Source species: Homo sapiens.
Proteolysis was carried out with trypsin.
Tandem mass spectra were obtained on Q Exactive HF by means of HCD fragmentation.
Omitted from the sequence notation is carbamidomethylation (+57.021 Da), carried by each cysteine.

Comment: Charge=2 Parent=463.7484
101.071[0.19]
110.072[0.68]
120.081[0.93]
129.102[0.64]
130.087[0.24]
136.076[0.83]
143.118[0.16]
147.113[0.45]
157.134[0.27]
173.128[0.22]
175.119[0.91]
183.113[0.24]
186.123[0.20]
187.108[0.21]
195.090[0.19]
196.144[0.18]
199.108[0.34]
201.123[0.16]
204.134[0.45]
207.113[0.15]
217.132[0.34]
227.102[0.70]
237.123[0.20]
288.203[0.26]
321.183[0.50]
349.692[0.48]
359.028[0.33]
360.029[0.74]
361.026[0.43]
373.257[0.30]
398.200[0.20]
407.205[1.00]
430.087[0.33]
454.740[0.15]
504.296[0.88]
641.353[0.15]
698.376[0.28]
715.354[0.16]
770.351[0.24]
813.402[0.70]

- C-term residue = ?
  Arginine (R)

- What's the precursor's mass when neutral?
  925.482 Da = 2 × (m/z − 1.00728).

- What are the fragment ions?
  m/z 110.072: imm. H
m/z 175.119: y1
m/z 201.123: a2
m/z 321.183: y5++
m/z 349.692: y6++
m/z 373.257: y3
m/z 398.200: y7-H2O++
m/z 407.205: y7++
m/z 454.740: parent-H2O++
m/z 504.296: y4
m/z 641.353: y5
m/z 698.376: y6
m/z 813.402: y7

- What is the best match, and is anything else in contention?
  LDGHMVVR
Certainty: 99%

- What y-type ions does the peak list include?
  y1, y3, y4, y5, y6 and y7.

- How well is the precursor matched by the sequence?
  By calculation the m/z is 463.7475, which means an error of +2.0 ppm.

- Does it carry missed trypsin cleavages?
  No missed cleavages.

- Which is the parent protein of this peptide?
  Neural cell adhesion molecule 1 (NCAM1, P13591), residues 365 to 372.